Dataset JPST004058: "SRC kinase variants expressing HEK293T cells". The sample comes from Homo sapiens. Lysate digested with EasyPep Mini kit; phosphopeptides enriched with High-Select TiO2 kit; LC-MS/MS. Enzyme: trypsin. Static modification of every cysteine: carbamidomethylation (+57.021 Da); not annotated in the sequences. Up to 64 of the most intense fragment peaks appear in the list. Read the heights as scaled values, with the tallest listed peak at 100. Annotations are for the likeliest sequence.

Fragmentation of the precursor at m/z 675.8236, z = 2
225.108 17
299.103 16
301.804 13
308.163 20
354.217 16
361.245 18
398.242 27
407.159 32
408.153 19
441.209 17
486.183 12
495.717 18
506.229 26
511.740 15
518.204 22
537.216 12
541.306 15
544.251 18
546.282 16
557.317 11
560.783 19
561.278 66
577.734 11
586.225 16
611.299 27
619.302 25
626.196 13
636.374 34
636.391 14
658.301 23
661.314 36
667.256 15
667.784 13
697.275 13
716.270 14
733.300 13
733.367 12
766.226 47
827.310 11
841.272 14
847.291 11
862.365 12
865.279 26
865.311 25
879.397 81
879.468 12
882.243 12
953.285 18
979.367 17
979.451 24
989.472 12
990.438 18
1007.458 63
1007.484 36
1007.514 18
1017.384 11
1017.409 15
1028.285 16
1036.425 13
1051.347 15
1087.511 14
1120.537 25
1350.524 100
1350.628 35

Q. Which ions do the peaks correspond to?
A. 361.25 is y3 +TLK, 636.37 is y5 +FQ, 879.40 is y6 +Y[Phospho], 1007.46 is y7 +Q, 1120.54 is y8 +L, 560.78 is y8^2+, 611.30 is y9^2+ +T, 862.37 is y6-NH3, 990.44 is y7-NH3, 495.72 is y7-NH3^2+, 1350.63 is prec, 586.23 is int(TLQY[Phospho])

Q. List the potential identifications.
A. ETLQY[Phospho]FQTLK
Chance of being right: 99%